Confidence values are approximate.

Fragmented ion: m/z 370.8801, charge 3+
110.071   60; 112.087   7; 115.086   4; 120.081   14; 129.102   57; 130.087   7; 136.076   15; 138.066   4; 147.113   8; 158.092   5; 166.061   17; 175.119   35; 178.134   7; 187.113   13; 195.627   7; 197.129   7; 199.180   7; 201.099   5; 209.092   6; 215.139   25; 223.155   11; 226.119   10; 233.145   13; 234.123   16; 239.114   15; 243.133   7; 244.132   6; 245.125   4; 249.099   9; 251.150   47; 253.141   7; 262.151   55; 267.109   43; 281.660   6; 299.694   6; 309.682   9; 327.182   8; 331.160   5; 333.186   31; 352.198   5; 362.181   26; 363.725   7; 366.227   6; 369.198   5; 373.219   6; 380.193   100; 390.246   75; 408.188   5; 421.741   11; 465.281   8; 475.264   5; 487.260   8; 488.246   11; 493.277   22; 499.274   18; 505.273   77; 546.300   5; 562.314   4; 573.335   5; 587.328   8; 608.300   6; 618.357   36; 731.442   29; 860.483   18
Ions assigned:
| m/z | ion |
|---|---|
| 175.119 | y1 +R |
| 262.151 | y2 +S |
| 390.246 | y3 +K |
| 195.627 | y3++ |
| 505.273 | y4 +D |
| 253.141 | y4++ |
| 618.357 | y5 +I |
| 309.682 | y5++ |
| 731.442 | y6 +I |
| 366.227 | y6++ |
| 860.483 | y7 +E |
| 499.274 | y8++ +H |
| 333.186 | y8+++ |
| 251.150 | b2 +LH |
| 380.193 | b3 +E |
| 493.277 | b4 +I |
| 158.092 | y1-NH3 |
| 245.125 | y2-NH3 |
| 373.219 | y3-NH3 |
| 187.113 | y3-NH3++ |
| 487.260 | y4-H2O |
| 488.246 | y4-NH3 |
| 244.132 | y4-H2O++ |
| 421.741 | y7-H2O++ |
| 362.181 | b3-H2O |
| 475.264 | b4-H2O |
| 223.155 | a2 |
| 352.198 | a3 |
| 465.281 | a4 |
| 215.139 | EI-CO internal |
| 239.114 | HE-CO internal |
| 243.133 | EI internal |
| 249.099 | HE-H2O internal |
| 267.109 | HE internal |
| 331.160 | DKS internal |
| 110.071 | immonium H |
| 112.087 | immonium R-NH3 |
Sequences that fit:
1. LHEIIDKSR [confident]
PTMs: none | Chemical formula: C48H83N15O15 | Calculated monoisotopic mass: 1109.6193 Da | Precursor mass error: -0.8 ppm | Share of listed intensity explained: 77% | Measured neutral mass: 1109.618 Da

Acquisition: Experimental condition: run type: standard. Fragmented by HCD. No biological sample was used; the peptides were synthesised.